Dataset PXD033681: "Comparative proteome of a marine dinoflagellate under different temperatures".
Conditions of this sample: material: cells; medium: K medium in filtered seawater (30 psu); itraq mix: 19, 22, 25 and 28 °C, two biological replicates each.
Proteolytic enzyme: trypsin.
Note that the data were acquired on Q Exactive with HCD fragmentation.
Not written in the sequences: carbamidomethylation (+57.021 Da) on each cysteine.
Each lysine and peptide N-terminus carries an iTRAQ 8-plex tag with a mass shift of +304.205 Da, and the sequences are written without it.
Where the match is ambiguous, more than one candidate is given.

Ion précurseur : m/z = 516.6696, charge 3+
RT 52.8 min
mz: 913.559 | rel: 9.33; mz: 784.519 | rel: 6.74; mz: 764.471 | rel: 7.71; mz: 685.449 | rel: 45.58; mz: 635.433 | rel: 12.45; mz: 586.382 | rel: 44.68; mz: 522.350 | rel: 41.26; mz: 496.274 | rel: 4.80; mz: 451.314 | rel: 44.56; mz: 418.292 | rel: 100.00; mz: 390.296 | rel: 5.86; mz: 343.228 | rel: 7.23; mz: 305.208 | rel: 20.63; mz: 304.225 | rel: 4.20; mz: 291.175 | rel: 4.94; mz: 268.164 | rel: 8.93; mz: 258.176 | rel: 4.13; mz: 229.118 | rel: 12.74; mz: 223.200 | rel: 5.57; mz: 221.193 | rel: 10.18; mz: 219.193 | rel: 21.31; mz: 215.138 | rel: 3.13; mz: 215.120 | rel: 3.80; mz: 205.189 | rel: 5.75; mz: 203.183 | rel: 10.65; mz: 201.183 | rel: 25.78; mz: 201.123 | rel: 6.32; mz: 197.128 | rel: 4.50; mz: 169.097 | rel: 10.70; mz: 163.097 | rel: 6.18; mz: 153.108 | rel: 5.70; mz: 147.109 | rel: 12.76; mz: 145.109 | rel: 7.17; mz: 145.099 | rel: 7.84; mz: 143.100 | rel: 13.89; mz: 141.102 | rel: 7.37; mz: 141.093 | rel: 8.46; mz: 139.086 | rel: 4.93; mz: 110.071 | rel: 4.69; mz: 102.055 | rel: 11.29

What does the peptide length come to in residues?
Its length is 9 residues.

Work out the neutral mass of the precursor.
1546.987 Da, found by subtracting 1.00728 from the m/z and multiplying the difference by 3.

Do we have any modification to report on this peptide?
No reportable modification.

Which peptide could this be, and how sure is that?
IPAVVELAK, probability 0.99

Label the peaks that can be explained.
451.314 -> y(1); 522.350 -> y(2); 635.433 -> y(3); 764.471 -> y(4); 418.292 -> b(1); 586.382 -> b(3); 685.449 -> b(4); 784.519 -> b(5); 913.559 -> b(6); 390.296 -> a(1); 141.102 -> int. PA-CO; 169.097 -> int. PA; 201.123 -> int. VE-CO; 229.118 -> int. VE; 268.164 -> int. PAV; 496.274 -> int. PAVVE; 102.055 -> imm(E); 305.208 -> intact tag

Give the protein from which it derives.
Heat shock protein 70 (PCOR1329_LOCUS72091, A0ABN9WZN9, Prorocentrum cordatum), residues 33 to 41.

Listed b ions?
b1, b3, b4, b5 and b6.

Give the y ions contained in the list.
y1, y2, y3 and y4.